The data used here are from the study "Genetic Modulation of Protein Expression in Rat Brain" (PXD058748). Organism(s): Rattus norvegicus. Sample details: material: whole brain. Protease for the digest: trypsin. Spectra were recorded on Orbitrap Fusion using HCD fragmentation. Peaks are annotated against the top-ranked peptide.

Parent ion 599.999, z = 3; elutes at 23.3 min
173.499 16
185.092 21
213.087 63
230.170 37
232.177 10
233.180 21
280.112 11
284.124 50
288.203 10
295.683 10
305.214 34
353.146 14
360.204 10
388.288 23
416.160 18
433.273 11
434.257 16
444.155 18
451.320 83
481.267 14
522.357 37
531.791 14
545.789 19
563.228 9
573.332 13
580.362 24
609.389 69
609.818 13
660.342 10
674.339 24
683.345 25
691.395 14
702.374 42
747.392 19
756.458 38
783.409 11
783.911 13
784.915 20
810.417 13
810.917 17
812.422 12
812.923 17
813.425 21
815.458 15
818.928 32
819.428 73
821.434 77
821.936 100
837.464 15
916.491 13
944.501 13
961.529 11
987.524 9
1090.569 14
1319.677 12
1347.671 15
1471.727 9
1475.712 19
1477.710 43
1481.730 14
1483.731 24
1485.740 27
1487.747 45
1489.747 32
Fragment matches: 451.320 is y1; 702.374 is b3-NH3; 305.214 is tag ion; 580.362 is y2; 674.339 is b8²⁺; 545.789 is b6²⁺; 434.257 is b1; 1347.671 is b8; 837.464 is y4; 815.458 is b4-NH3; 481.267 is b5²⁺; 1090.569 is b6; 531.791 is y6-NH3²⁺; 573.332 is b2-NH3; 944.501 is b5-NH3; 609.818 is b7²⁺; 1319.677 is a8; 961.529 is b5; 360.204 is b3²⁺; 295.683 is b2²⁺
Sequence: (+304.21)-ERELEEQEK(+304.21)
Probability correct: 0.99
Close rivals: -
Modified residues: a TMTpro tag on the N-terminus and a TMTpro tag on K9
Elemental formula: C64[13C]14H130N16[15N]4O27
Monoisotopic mass: 1796.9765 Da
Matched intensity: 26%
Cleavages seen: 7 of 8
Observed mass: 1796.975 Da
Order not shown by the fragments: L4-E5